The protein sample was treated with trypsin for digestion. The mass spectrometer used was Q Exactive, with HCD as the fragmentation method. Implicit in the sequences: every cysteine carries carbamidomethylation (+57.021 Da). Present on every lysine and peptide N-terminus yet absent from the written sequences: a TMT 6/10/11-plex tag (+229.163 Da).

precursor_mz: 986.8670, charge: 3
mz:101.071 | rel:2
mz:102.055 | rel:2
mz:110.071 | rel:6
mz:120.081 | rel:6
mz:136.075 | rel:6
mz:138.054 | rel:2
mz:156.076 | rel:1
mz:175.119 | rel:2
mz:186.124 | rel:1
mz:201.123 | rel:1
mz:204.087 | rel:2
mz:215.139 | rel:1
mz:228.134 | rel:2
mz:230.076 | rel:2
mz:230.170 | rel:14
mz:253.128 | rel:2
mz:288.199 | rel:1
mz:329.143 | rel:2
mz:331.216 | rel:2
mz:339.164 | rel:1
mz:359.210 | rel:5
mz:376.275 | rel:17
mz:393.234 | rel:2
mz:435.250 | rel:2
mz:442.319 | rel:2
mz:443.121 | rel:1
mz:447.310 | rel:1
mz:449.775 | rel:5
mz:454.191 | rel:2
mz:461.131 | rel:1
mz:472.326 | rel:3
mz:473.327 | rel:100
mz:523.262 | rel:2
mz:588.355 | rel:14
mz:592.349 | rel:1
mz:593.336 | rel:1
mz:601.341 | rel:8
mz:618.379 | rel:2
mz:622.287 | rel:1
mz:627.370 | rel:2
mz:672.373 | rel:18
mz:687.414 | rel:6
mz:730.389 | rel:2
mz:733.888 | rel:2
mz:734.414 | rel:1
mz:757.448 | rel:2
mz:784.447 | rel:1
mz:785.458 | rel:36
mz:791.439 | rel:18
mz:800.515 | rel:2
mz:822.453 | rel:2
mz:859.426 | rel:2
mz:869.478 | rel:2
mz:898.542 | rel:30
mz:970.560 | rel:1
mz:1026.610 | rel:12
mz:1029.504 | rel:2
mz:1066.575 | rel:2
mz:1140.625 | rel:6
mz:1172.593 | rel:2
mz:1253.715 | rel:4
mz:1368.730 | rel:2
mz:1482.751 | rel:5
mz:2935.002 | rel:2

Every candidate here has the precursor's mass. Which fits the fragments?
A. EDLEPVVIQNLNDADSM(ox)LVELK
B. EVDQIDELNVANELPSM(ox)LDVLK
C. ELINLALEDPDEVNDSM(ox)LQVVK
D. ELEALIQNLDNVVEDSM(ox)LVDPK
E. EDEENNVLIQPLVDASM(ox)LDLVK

Chosen: D (ELEALIQNLDNVVEDSM(ox)LVDPK). Per candidate, the matched b and y ions number 2 for A, 2 for B, 2 for C, 14 for D and 2 for E.

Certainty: firm
Assignments:
y2: 473.327
b5: 785.458
b6: 898.542
b4: 672.373
y1: 376.275
tag ion: 230.170
y3: 588.355
b7: 1026.610
b3: 601.341
b8: 1140.625
y4: 687.414
b1: 359.210
b9: 1253.715
Imm-E: 102.055
Imm-Q: 101.071
y11-NH3++: 730.389
b10: 1368.730
DNV internal: 329.143
y5: 800.515
NL internal: 228.134
a1: 331.216
DN internal: 230.076